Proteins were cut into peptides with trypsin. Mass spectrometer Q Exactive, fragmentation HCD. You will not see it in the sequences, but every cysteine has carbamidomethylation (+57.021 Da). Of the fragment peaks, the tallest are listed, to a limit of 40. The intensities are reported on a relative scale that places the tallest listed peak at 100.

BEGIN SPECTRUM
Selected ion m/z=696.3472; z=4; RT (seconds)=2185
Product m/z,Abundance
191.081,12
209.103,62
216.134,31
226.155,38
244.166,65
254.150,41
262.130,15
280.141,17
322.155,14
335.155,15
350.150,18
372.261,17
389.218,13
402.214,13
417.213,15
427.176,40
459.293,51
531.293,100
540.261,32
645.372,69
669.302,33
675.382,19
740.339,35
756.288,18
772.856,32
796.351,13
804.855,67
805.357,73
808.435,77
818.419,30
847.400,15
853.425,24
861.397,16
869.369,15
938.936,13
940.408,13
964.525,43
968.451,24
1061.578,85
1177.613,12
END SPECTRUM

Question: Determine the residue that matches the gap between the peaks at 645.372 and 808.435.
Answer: A difference of 163.063 is observed; it matches tyrosine (Y), residue mass 163.063.

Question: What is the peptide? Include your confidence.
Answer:
1. HAAM(ox)LEALDKYM(ox)SDIPGVYWSKPK 99%

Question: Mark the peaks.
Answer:
* 209.103 = b2
* 216.134 = internal-SK
* 226.155 = y2-H2O
* 244.166 = y2
* 254.150 = internal-PGV
* 262.130 = b3-H2O
* 280.141 = b3
* 322.155 = internal-YW-CO
* 335.155 = b6^2
* 350.150 = internal-YW
* 372.261 = y3
* 402.214 = internal-WSK
* 417.213 = internal-PGVY
* 427.176 = b4
* 459.293 = y4
* 531.293 = y9^2
* 540.261 = b5
* 645.372 = y5
* 669.302 = b6
* 740.339 = b7
* 804.855 = b14^2
* 805.357 = b14^2+i
* 808.435 = y6
* 853.425 = b8
* 861.397 = b15^2
* 964.525 = y8
* 968.451 = b9
* 1061.578 = y9